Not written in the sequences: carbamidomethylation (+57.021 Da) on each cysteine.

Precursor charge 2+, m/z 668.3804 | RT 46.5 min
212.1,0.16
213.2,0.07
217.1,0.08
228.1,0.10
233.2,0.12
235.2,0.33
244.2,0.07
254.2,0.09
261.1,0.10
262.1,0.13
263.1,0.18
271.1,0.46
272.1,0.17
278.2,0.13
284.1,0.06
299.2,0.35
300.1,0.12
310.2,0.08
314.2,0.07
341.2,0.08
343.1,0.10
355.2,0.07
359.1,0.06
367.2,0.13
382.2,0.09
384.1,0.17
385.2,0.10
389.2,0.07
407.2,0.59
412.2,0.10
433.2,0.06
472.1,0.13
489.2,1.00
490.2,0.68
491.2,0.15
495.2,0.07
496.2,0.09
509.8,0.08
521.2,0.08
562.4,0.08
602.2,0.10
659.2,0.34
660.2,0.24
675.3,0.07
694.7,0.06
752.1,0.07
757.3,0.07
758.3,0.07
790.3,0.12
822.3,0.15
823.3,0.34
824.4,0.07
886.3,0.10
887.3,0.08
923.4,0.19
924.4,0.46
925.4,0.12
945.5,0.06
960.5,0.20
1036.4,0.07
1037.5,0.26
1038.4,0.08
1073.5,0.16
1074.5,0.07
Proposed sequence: YVIGIDLGTSAVK [0.50]; YVIGIDIGTSAVK [0.50]
Leucine and isoleucine cannot be told apart here.
Labelled peaks for the first candidate: y6 (562.4), y7 (675.3), y8 (790.3), y10 (960.5), y11 (1073.5), b2 (263.1), b4 (433.2), y2-18 (228.1), y3-18 (299.2), b3-17 (359.1), a2 (235.2), precursor-18(2+) (659.2), y11 M+1 (1074.5)

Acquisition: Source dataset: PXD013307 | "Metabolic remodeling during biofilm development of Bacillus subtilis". The sample is from Bacillus subtilis subsp. subtilis NCIB 3610 = ATCC 6051 = DSM 10. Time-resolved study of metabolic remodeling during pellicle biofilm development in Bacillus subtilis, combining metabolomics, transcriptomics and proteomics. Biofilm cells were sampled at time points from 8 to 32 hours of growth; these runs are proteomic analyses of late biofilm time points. The sample: strain: NCIB 3610; material: pellicle biofilm cells; time: 28 h. The peptides come from proteins digested with trypsin. MS/MS fragmentation: HCD. Low-resolution MS/MS; allow 0.5 m/z on fragment masses.